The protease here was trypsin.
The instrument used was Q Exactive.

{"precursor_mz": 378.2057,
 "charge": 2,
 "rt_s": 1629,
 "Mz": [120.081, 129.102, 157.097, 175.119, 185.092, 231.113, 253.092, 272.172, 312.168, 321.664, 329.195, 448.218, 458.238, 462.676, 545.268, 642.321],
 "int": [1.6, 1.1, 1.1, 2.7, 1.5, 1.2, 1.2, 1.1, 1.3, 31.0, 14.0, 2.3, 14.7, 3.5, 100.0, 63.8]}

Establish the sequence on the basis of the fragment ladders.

Precursor record: m/z 378.2057 | charge 2+ | neutral mass 754.397 Da.

y series (read from the C-terminus; start 19.018, water plus a proton):
y1 175.119: +156.101 = R
y2 272.172: +97.053 = P
y3 329.195: +57.023 = G
y4 458.238: +129.043 = E
y5 545.268: +87.030 = S
y6 642.321: +97.053 = P
Last y -> MH+ (whole peptide): 113.08 = L/I

It matches LPSEGPR, which is 754.397 Da by calculation. The masses do not tell L from I, so that choice is not read from the ladders.

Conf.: 99%
Fragment ions:
545.268 y5
642.321 y6
321.664 y6++
458.238 y4
329.195 y3
175.119 y1
185.092 int PS
312.168 y3-NH3
272.172 y2
157.097 int PS-CO